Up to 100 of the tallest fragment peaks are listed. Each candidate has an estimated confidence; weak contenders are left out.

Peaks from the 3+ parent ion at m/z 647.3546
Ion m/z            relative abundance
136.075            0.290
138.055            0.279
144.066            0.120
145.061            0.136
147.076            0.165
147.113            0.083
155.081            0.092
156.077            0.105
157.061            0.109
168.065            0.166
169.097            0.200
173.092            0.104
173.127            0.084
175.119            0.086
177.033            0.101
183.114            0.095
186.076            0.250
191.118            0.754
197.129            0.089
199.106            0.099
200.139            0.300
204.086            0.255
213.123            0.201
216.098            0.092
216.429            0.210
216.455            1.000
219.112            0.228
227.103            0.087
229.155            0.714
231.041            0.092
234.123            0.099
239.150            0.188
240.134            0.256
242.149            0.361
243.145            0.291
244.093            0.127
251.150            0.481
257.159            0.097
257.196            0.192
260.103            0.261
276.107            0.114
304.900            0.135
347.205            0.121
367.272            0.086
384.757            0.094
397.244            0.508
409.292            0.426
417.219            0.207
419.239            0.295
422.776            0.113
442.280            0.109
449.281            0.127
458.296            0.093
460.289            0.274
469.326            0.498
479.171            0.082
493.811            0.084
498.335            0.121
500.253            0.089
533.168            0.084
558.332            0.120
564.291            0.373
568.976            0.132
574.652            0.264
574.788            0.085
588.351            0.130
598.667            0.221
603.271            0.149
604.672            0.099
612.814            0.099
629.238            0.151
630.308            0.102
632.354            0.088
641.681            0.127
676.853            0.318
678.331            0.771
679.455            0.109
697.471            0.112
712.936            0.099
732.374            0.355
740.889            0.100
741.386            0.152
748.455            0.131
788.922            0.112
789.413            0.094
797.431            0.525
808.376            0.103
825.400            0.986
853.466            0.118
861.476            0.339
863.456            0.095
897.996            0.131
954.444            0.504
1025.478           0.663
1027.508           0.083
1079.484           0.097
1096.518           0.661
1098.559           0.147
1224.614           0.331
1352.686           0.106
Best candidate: FAKLQKKAAEFNFRNQ
Certainty: near certain, 99%
Molecular formula: C89H138N26O23; Mass error: -0.4 ppm; Backbone bonds with an ion: 13 of 15; Protein match: Troponin I (HERILL_LOCUS13438, A0A7R8V3H8); Species: Hermetia illucens
Assignments: y6 at 825.40, y5 at 678.33, a2 at 191.12, y8 at 1025.48, y9 at 1096.52, y13(2+) at 797.43, y7 at 954.44, y4 at 564.29, int. LQ at 242.15, y12-NH3(2+) at 732.37, y14(2+) at 861.48, y10 at 1224.61, y11(2+) at 676.85, int. AK at 200.14, b4 at 460.29, y14(3+) at 574.65, b2 at 219.11, y3 at 417.22, int. KK at 257.20, y1 at 147.08, y12(2+) isotope at 741.39, b5 at 588.35, b8-H2O(2+) at 449.28, y2-NH3 at 244.09, precursor-NH3(3+) at 641.68, b3 at 347.21, b10(2+) at 558.33, b7(2+) at 422.78, y13-NH3(2+) at 788.92, b4-H2O at 442.28, y11 at 1352.69, y6-NH3 at 808.38, y12(2+) at 740.89, y10(2+) at 612.81, y9-NH3 at 1079.48, int. QK at 257.16, b8(2+) at 458.30, b9(2+) at 493.81

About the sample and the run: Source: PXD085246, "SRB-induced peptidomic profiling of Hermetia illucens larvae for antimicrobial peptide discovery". The sample analysed here came from Hermetia illucens. Sample details: material: whole larvae; time: fifth-instar larvae, 24 h after challenge; treatment: untreated control; extract: 8 M urea lysate, ultrafiltration filtrate (peptides). The peptides were not produced by a protease digestion step. MS2 spectra: HCD, acquired on Q Exactive HF-X.